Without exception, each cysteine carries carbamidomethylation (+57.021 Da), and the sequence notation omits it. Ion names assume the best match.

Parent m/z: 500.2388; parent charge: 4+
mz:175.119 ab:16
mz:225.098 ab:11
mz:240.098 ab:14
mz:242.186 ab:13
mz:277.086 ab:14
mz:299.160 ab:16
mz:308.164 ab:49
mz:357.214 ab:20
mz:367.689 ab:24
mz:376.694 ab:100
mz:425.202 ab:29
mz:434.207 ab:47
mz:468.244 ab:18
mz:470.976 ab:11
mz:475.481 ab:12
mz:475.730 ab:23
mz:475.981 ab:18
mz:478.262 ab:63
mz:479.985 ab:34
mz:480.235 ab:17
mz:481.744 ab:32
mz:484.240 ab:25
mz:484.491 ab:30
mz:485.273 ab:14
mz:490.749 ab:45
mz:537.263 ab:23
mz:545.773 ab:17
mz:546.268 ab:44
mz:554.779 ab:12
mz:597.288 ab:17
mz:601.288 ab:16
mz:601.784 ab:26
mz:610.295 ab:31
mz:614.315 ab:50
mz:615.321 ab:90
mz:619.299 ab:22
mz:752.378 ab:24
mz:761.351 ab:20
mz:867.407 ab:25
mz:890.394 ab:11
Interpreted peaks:
- 175.119: y1+ +R
- 478.262: y4+ +TTT
- 615.321: y5+ +H
- 308.164: y5++
- 752.378: y6+ +H
- 376.694: y6++
- 867.407: y7+ +N[Deamidated]
- 434.207: y7++
- 490.749: y8++ +L
- 554.779: y9++ +Q
- 619.299: y10++ +E
- 242.186: b2+ +KL
- 357.214: b3+ +D
- 485.273: b4+ +Q
- 614.315: b5+ +E
- 761.351: b6+ +M[Oxidation]
- 890.394: b7+ +E
- 299.160: y5-H2O++
- 367.689: y6-H2O++
- 425.202: y7-H2O++
- 481.744: y8-H2O++
- 545.773: y9-H2O++
- 546.268: y9-NH3++
- 610.295: y10-H2O++
- 468.244: b4-NH3+
- 597.288: b5-NH3+
- 484.240: p-CH4SO++++
- 277.086: int EM[Oxidation]
- 484.491: p-CH4SO++++ isotope
Ranking:
  KLDQEM[Oxidation]EQLN[Deamidated]HHTTTR (confidence 99%)
Formula: C81H132N26O31S | Mass error: -0.6 ppm | Share of listed intensity explained: 82% | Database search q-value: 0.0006 | Protein match: DNA repair protein RAD50 (RAD50, Q92878) | Residues: 520-535 | Measured neutral mass: 1996.926 Da | Residues whose order the peaks leave open: K1-L2

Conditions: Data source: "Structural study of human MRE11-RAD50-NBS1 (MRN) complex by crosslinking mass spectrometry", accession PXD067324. organism=Homo sapiens. Proteins were proteolysed with trypsin. Spectrometer: Orbitrap Exploris 480. The peak lists were processed by MaxQuant, which moves fragments of known charge to their 1+ m/z.